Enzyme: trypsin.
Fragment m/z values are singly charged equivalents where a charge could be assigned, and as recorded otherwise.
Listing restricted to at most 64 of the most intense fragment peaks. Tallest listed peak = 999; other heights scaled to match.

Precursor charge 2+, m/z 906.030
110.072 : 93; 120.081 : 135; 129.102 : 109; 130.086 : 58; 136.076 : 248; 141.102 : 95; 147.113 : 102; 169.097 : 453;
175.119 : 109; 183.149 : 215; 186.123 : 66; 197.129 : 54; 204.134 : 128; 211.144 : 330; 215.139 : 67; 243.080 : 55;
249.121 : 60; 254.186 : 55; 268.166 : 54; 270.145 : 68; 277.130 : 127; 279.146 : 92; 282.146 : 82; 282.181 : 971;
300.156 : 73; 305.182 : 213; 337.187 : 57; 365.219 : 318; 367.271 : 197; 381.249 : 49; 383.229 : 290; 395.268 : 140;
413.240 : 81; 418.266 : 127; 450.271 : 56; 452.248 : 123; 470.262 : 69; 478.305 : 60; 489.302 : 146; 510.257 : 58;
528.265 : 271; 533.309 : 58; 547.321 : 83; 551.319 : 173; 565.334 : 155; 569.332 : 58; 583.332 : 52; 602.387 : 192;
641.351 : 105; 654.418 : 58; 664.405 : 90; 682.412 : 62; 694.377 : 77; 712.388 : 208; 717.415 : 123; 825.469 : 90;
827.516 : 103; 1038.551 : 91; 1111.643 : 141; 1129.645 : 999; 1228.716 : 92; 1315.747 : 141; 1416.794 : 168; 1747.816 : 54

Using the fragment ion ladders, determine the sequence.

Given a precursor m/z of 906.030 and a charge of 2+, the neutral mass equals 1810.045 Da.

Reading the y ions from the C-terminus, with water plus a proton (19.018) as the start:
y1 147.113: +128.095 = K
y2 204.134: +57.021 = G
y3 305.182: +101.048 = T
y4 418.266: +113.084 = L/I
y5 489.302: +71.036 = A
y6 602.387: +113.085 = L/I
y7 717.415: +115.028 = D
y 1129.645: +412.230 = a gap that this step does not resolve
y 1228.716: +99.071 = V
y 1315.747: +87.031 = S
y 1416.794: +101.047 = T
Step from the final y ion to the whole peptide (MH+): 394.26 = a gap that this step does not resolve

Stepping through the b ions from the N-terminus, beginning from a proton (1.007):
b2 211.144: +210.137 = a mass that would fit L/I + P
b3 282.181: +71.037 = A
b4 395.268: +113.087 = L/I
b 682.412: +287.144 = a mass that would fit M + R, or T + W

From these steps alone: {210.137}ALTSV{412.230}DLALTGK. Read L as L or I.

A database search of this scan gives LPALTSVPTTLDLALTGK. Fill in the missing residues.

Gap 210.137 -> LP (210.137)
Gap 412.230 -> PTTL (412.232)
Total: 1810.045 Da calculated, 1810.045 Da from the precursor.

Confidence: very high
Peak assignments: 129.102 -> y1-H2O+, 130.086 -> y1-NH3+, 141.102 -> internal PA-CO, 147.113 -> y1+, 169.097 -> internal PA, 183.149 -> a2+, 186.123 -> y2-H2O+, 197.129 -> internal VP, 204.134 -> y2+, 211.144 -> b2+, 215.139 -> internal LT, 254.186 -> a3+, 282.146 -> internal PTT-H2O, 282.181 -> b3+, 300.156 -> internal PTT, 305.182 -> y3+, 367.271 -> a4+, 383.229 -> internal PALT, 395.268 -> b4+, 413.240 -> internal PTTL, 418.266 -> y4+, 470.262 -> internal PALTS, 478.305 -> b5-H2O+, 489.302 -> y5+, 528.265 -> internal PTTLD, 569.332 -> internal PALTSV, 602.387 -> y6+, 641.351 -> internal PTTLDL, 654.418 -> a7+, 664.405 -> b7-H2O+, 682.412 -> b7+, 717.415 -> y7+, 1111.643 -> y11-H2O+, 1129.645 -> y11+, 1228.716 -> y12+, 1315.747 -> y13+, 1416.794 -> y14+